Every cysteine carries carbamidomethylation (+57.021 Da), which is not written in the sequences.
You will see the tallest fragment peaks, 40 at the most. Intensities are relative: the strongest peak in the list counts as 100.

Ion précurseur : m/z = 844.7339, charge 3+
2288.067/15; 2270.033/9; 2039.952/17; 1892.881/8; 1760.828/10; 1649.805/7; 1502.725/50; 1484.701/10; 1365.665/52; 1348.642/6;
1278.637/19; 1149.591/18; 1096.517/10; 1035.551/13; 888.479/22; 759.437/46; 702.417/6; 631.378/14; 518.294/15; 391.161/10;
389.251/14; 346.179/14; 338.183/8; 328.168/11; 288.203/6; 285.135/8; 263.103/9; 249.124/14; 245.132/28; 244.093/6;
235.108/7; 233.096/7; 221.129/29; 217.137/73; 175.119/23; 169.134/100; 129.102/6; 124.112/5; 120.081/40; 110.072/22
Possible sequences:
#1 LMTFFDQFHSENFEGAIETLR, very strong, 99%
Modifications: none; Calculated mass: 2531.1791 Da; Precursor mass error: +0.3 ppm; Bonds covered: 18 of 20; Order not shown by the fragments: L1-M2, D6-Q7
Identified fragments: 110.072: imm. H, 120.081: imm. F, 175.119: y1, 217.137: a2, 221.129: internal-TF-CO, 233.096: internal-MT, 235.108: internal-FD-CO, 244.093: internal-DQ, 245.132: b2, 249.124: internal-TF, 263.103: internal-FD, 285.135: internal-FH, 288.203: y2, 328.168: b3-H2O, 346.179: b3, 389.251: y3, 391.161: internal-FDQ, 518.294: y4, 631.378: y5, 702.417: y6, 759.437: y7, 888.479: y8, 1035.551: y9, 1149.591: y10, 1278.637: y11, 1348.642: y12-NH3, 1365.665: y12, 1502.725: y13, 1649.805: y14, 1760.828: y15-NH3, 1892.881: y16, 2039.952: y17, 2288.067: y19

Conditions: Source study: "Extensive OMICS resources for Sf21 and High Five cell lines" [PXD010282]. Organisms in this study: Spodoptera frugiperda and Trichoplusia ni. Experimental condition: strain: Sf21; material: cells; extract: tryptic peptides, high pH reversed-phase prefractionated; method: MaxQuant Andromeda peak list, HCD FTMS. Cleaved with trypsin. These are deconvoluted peaks, so an ion of higher charge, the precursor included, can appear at its 1+ m/z.